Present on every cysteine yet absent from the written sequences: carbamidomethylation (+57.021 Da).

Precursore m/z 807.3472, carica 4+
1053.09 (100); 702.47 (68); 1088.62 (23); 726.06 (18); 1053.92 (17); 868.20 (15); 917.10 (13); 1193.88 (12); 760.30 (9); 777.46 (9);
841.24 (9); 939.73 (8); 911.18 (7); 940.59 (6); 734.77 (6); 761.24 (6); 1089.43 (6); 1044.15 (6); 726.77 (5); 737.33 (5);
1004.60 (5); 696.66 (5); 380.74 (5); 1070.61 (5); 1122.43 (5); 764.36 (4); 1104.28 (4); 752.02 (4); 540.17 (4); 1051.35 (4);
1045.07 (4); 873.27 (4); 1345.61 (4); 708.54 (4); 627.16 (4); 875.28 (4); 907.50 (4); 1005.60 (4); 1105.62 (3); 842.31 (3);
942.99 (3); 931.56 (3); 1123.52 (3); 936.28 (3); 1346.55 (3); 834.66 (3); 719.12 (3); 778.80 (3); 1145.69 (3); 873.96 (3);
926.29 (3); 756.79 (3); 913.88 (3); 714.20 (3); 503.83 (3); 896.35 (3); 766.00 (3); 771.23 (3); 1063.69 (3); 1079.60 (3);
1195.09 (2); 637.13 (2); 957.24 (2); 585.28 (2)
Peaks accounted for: 540.17: y4+, 760.30: y6+ +GY, 875.28: y7+ +D, 1053.09: y17++, 702.47: y17+++, 1088.62: y18++ +A, 1193.88: y20++ +PL, 868.20: y22+++ +TD, 917.10: y23+++ +M[Oxidation], 841.24: b7+, 1051.35: b9+ +PL, 1122.43: b10+ +A, 726.06: y18+++ or b6+, 761.24: y6+ isotope, 842.31: b7+ isotope, 1123.52: b10+ isotope
Rank 1: FGSWM[Oxidation]TDPLAPEGD[Dehydrated]NRVWYMDGYHNNR
Conf.: likely
Alternatives: none

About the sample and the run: Organisms in this study: Mus musculus and Rattus norvegicus. Recorded for this sample: method: Orbitrap Elite, nanoLC-MS/MS, CID top-10, positive; genotype: wild type; treatment: affinity purification with anti-His-tag antibody. The protease used was trypsin. Fragmentation was carried out by CID. Fragment masses are of low resolution, good to about 0.5 m/z.